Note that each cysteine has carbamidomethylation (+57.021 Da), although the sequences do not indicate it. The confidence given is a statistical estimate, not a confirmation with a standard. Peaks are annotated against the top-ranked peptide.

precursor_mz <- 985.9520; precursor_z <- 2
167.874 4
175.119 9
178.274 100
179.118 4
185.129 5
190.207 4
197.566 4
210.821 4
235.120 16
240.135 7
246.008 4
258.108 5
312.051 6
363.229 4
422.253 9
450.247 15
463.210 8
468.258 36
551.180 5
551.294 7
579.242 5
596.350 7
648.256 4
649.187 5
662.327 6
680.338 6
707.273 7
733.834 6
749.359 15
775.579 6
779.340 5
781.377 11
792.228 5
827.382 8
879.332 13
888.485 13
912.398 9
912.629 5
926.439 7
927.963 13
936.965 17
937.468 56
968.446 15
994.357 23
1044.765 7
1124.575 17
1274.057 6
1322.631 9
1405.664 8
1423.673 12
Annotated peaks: no ion series assigned
Possible identities: unknown
Neutral mass: 1969.889 Da

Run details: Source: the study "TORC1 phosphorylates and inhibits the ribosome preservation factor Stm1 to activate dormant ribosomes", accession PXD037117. The study covers Saccharomyces cerevisiae and Homo sapiens. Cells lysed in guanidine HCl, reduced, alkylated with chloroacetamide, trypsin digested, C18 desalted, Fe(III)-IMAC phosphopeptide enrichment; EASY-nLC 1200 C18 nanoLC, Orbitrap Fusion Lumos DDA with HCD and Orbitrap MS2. Experimental condition: extract: phosphopeptides (Fe(III)-IMAC enrichment). Acquired on Orbitrap Fusion Lumos.